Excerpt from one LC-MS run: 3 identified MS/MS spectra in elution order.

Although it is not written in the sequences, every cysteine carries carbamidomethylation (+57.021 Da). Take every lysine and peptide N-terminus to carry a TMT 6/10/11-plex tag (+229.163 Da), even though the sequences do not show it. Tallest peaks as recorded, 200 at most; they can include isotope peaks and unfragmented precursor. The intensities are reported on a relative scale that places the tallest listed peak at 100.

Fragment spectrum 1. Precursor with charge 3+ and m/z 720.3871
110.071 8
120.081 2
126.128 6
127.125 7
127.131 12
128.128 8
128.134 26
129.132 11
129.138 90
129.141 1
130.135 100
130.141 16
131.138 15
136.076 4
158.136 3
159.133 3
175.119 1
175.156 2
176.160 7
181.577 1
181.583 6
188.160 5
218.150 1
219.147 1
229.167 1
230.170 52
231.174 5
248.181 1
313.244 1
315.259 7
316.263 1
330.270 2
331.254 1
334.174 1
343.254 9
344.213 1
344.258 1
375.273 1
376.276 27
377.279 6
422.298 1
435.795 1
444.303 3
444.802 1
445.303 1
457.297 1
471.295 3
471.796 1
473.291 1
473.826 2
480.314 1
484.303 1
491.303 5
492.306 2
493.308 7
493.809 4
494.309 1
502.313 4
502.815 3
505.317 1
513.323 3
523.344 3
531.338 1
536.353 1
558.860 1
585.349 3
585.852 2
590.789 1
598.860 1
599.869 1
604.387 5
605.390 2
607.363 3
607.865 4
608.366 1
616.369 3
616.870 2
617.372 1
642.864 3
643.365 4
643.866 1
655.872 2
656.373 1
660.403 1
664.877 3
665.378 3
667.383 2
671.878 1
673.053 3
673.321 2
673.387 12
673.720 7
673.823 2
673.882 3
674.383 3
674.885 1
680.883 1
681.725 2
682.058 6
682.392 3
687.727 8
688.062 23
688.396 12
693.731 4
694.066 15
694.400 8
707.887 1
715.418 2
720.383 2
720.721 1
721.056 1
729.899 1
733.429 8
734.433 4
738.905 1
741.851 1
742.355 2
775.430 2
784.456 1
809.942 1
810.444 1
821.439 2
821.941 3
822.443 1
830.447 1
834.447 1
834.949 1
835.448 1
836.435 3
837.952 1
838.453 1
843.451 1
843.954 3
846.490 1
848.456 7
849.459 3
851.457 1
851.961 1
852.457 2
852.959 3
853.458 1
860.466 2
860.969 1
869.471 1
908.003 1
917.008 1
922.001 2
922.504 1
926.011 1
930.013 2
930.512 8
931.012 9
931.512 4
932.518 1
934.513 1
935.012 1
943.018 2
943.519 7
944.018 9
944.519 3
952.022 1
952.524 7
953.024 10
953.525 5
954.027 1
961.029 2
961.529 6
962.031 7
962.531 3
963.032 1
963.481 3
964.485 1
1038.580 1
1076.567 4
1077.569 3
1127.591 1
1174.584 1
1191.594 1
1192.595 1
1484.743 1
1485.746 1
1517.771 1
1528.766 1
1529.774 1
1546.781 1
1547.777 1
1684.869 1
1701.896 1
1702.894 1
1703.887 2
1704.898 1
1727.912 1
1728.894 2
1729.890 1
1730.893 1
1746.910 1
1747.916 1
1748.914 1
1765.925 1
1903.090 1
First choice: LTS[Phospho]KDLDDELDK
Estimated probability: 0.98
Share of listed intensity explained: 57%
Annotation:
m/z 376.276: y1
m/z 491.303: y2
m/z 604.387: y3
m/z 733.429: y4
m/z 848.456: y5
m/z 963.481: y6
m/z 1076.567: y7
m/z 1191.594: y8
m/z 343.254: b1
m/z 444.303: b2
m/z 473.291: y2-H2O
m/z 715.418: y4-H2O
m/z 830.447: y5-H2O
m/z 513.323: b3-H3PO4
m/z 435.795: b4-H3PO4^2+
m/z 493.308: b5-H3PO4^2+
m/z 607.363: b7-H3PO4^2+
m/z 664.877: b8-H3PO4^2+
m/z 843.451: b11-H3PO4^2+
m/z 315.259: a1
m/z 687.727: prec-H3PO4^3+
m/z 720.383: prec^3+
m/z 230.170: whole tag
m/z 126.128: reporter ion
m/z 127.125: reporter ion
m/z 127.131: reporter ion
m/z 128.128: reporter ion
m/z 128.134: reporter ion
m/z 129.132: reporter ion
m/z 129.138: reporter ion
m/z 129.141: reporter ion
m/z 130.135: reporter ion
m/z 130.141: reporter ion
m/z 131.138: reporter ion
m/z 231.174: whole tag iso1
m/z 316.263: a1 iso1
m/z 344.258: b1 iso1
m/z 377.279: y1 iso1
m/z 445.303: b2 iso1
m/z 492.306: y2 iso1
m/z 493.809: b5-H3PO4^2+ iso1
m/z 494.309: b5-H3PO4^2+ iso2
m/z 605.390: y3 iso1
m/z 607.865: b7-H3PO4^2+ iso1
m/z 608.366: b7-H3PO4^2+ iso2
m/z 665.378: b8-H3PO4^2+ iso1
m/z 720.721: prec^3+ iso1
m/z 721.056: prec^3+ iso2
m/z 734.433: y4 iso1
m/z 843.954: b11-H3PO4^2+ iso1
m/z 849.459: y5 iso1
m/z 964.485: y6 iso1
m/z 1077.569: y7 iso1
m/z 1192.595: y8 iso1

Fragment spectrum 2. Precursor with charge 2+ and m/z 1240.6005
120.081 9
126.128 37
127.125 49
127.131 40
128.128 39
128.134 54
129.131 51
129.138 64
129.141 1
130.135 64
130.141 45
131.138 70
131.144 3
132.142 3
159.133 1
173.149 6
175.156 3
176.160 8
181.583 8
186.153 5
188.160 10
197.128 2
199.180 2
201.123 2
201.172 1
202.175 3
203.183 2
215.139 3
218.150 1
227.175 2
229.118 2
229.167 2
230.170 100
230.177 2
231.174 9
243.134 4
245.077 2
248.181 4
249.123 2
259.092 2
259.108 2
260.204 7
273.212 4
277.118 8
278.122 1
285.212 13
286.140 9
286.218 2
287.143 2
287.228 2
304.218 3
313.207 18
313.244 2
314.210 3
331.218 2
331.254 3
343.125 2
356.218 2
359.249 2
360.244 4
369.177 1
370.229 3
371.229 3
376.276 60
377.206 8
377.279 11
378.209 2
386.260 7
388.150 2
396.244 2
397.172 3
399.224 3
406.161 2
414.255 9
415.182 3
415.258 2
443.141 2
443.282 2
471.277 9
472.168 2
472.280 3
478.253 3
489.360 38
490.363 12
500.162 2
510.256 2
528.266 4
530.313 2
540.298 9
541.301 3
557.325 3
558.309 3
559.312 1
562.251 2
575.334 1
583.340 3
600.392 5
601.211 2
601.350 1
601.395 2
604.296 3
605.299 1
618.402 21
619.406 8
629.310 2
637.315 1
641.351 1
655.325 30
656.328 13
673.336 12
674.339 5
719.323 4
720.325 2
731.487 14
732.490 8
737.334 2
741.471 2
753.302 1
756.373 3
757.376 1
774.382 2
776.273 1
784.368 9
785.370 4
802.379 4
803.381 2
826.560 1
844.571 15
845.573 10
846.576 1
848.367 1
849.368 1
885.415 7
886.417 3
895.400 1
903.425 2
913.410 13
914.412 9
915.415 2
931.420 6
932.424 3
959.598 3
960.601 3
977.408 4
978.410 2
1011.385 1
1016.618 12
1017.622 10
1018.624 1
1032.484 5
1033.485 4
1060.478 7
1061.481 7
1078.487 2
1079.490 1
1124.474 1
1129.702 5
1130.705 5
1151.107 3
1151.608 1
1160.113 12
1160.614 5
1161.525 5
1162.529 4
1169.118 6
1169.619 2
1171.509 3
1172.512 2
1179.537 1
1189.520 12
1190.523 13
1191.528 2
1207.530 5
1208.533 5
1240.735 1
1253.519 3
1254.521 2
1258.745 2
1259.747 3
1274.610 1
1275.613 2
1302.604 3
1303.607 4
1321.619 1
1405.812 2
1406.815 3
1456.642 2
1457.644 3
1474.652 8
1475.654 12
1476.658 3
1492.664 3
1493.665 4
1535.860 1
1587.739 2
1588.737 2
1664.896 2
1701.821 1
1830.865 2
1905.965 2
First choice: M[Oxidation]TGS[Phospho]DEEFEIGDILEIK
Estimated probability: 0.98
Share of listed intensity explained: 65%
Annotation:
m/z 376.276: y1
m/z 489.360: y2
m/z 618.402: y3
m/z 731.487: y4
m/z 844.571: y5
m/z 959.598: y6
m/z 1016.618: y7
m/z 1129.702: y8
m/z 1258.745: y9
m/z 1405.812: y10
m/z 377.206: b1
m/z 478.253: b2
m/z 359.249: y1-NH3
m/z 600.392: y3-H2O
m/z 826.560: y5-H2O
m/z 414.255: b2-CH4SO
m/z 471.277: b3-CH4SO
m/z 604.296: b4-H3PO4
m/z 719.323: b5-H3PO4
m/z 753.302: b5-CH4SO
m/z 848.367: b6-H3PO4
m/z 977.408: b7-H3PO4
m/z 1011.385: b7-CH4SO
m/z 1124.474: b8-H3PO4
m/z 1253.519: b9-H3PO4
m/z 286.140: IGD internal
m/z 356.218: ILE internal
m/z 388.150: EEF-H2O internal
m/z 399.224: IGDI internal
m/z 406.161: EEF internal
m/z 415.182: EIGD internal
m/z 120.081: Imm-F
m/z 230.170: whole tag
m/z 126.128: reporter ion
m/z 127.125: reporter ion
m/z 127.131: reporter ion
m/z 128.128: reporter ion
m/z 128.134: reporter ion
m/z 129.131: reporter ion
m/z 129.138: reporter ion
m/z 129.141: reporter ion
m/z 130.135: reporter ion
m/z 130.141: reporter ion
m/z 131.138: reporter ion
m/z 131.144: reporter ion
m/z 132.142: reporter ion iso1
m/z 231.174: whole tag iso1
m/z 287.143: IGD internal iso1
m/z 377.279: y1 iso1
m/z 378.209: b1 iso1
m/z 415.258: b2-CH4SO iso1
m/z 472.280: b3-CH4SO iso1
m/z 490.363: y2 iso1
m/z 601.395: y3-H2O iso1
m/z 605.299: b4-H3PO4 iso1
m/z 619.406: y3 iso1
m/z 720.325: b5-H3PO4 iso1
m/z 732.490: y4 iso1
m/z 845.573: y5 iso1
m/z 846.576: y5 iso2
m/z 849.368: b6-H3PO4 iso1
m/z 960.601: y6 iso1
m/z 978.410: b7-H3PO4 iso1
m/z 1017.622: y7 iso1
m/z 1018.624: y7 iso2
m/z 1130.705: y8 iso1
m/z 1254.521: b9-H3PO4 iso1
m/z 1406.815: y10 iso1

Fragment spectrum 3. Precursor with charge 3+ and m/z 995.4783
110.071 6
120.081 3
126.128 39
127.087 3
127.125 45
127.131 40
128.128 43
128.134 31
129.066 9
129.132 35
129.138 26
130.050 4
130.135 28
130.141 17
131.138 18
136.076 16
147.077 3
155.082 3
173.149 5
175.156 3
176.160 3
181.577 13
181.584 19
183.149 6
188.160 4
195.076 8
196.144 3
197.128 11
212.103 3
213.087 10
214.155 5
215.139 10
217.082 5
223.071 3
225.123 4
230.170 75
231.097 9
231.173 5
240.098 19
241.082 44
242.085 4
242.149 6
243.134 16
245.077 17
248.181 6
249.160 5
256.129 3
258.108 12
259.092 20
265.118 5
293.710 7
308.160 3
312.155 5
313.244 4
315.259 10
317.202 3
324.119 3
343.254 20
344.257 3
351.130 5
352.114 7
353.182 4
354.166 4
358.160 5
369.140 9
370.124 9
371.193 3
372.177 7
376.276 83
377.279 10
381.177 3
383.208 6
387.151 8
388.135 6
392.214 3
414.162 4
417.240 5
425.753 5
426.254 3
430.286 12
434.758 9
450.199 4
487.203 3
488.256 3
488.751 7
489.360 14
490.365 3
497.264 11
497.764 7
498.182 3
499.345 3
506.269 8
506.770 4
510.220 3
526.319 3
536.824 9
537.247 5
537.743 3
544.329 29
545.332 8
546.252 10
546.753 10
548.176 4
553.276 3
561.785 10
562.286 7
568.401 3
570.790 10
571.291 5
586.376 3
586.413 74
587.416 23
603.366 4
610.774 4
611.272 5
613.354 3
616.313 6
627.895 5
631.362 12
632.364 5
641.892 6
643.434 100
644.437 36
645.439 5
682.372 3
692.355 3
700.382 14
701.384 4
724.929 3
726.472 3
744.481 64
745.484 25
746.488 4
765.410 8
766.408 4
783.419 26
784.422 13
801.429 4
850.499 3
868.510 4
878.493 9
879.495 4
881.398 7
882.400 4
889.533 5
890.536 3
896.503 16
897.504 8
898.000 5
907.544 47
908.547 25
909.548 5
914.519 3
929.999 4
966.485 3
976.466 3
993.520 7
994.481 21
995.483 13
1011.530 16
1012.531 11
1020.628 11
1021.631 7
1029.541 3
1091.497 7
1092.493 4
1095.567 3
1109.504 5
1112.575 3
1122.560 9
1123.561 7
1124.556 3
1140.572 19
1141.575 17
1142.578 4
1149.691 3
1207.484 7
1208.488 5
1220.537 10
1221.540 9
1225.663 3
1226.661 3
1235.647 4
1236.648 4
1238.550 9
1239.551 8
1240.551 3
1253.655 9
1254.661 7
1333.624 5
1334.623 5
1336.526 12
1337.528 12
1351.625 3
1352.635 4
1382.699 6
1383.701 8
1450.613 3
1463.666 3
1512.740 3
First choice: ISNSS[Phospho]T[Phospho]IDEIEEEQLYTGPLK
Estimated probability: 0.98
Share of listed intensity explained: 67%
Annotation:
m/z 376.276: y1
m/z 489.360: y2
m/z 586.413: y3
m/z 293.710: y3^2+
m/z 643.434: y4
m/z 744.481: y5
m/z 907.544: y6
m/z 1020.628: y7
m/z 343.254: b1
m/z 430.286: b2
m/z 544.329: b3
m/z 631.362: b4
m/z 1207.484: b8
m/z 1336.526: b9
m/z 568.401: y3-H2O
m/z 726.472: y5-H2O
m/z 889.533: y6-H2O
m/z 526.319: b3-H2O
m/z 613.354: b4-H2O
m/z 700.382: b5-H3PO4
m/z 881.398: b6-H3PO4
m/z 1109.504: b8-H3PO4
m/z 1238.550: b9-H3PO4
m/z 1351.625: b10-H3PO4
m/z 315.259: a1
m/z 603.366: a4
m/z 995.483: prec^3+
m/z 127.087: GP-CO internal
m/z 155.082: GP internal
m/z 214.155: QL-CO internal
m/z 215.139: EI-CO internal
m/z 217.082: DE-CO internal
m/z 225.123: EI-H2O internal
m/z 231.097: EE-CO internal
m/z 240.098: EQ-H2O internal
m/z 241.082: EE-H2O internal
m/z 242.149: QL internal
m/z 243.134: EI internal
m/z 245.077: DE internal
m/z 256.129: TGP internal
m/z 258.108: EQ internal
m/z 259.092: EE internal
m/z 265.118: YT internal
m/z 353.182: EQL-H2O internal
m/z 354.166: EIE-H2O internal
m/z 358.160: IDE internal
m/z 369.140: EEQ-H2O internal
m/z 370.124: EEE-H2O internal
m/z 371.193: EQL internal
m/z 372.177: EIE internal
m/z 387.151: EEQ internal
m/z 388.135: EEE internal
m/z 487.203: DEIE internal
m/z 136.076: Imm-Y
m/z 230.170: whole tag
m/z 126.128: reporter ion
m/z 127.125: reporter ion
m/z 127.131: reporter ion
m/z 128.128: reporter ion
m/z 128.134: reporter ion
m/z 129.132: reporter ion
m/z 129.138: reporter ion
m/z 130.135: reporter ion
m/z 130.141: reporter ion
m/z 131.138: reporter ion
m/z 231.173: whole tag iso1
m/z 242.085: EE-H2O internal iso1
m/z 344.257: b1 iso1
m/z 377.279: y1 iso1
m/z 490.365: y2 iso1
m/z 545.332: b3 iso1
m/z 587.416: y3 iso1
m/z 632.364: b4 iso1
m/z 644.437: y4 iso1
m/z 645.439: y4 iso2
m/z 701.384: b5-H3PO4 iso1
m/z 745.484: y5 iso1
m/z 746.488: y5 iso2
m/z 882.400: b6-H3PO4 iso1
m/z 890.536: y6-H2O iso1
m/z 908.547: y6 iso1
m/z 909.548: y6 iso2
m/z 1021.631: y7 iso1
m/z 1208.488: b8 iso1
m/z 1239.551: b9-H3PO4 iso1
m/z 1240.551: b9-H3PO4 iso2
m/z 1337.528: b9 iso1
m/z 1352.635: b10-H3PO4 iso1

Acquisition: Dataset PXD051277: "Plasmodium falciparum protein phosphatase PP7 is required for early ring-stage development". organism=Plasmodium falciparum 3D7. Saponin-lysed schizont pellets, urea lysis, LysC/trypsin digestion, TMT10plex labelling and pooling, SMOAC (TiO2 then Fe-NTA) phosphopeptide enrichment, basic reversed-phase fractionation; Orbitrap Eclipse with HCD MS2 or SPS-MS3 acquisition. Recorded for this sample: strain: 3D7 DiCre PP7-HA:loxP; material: schizonts (saponin-lysed parasite pellet); medium: RPMI 1640 with Albumax II in human erythrocytes; extract: SMOAC phosphopeptide enrichment, basic reversed-phase fractionation; tmt channels: vehicle (DMSO) vs rapamycin-induced PP7 disruption, 5 each; fraction: fraction 4. Peptides were produced with trypsin as the protease. The fragmentation method was HCD, and the measurements were made on Orbitrap Eclipse.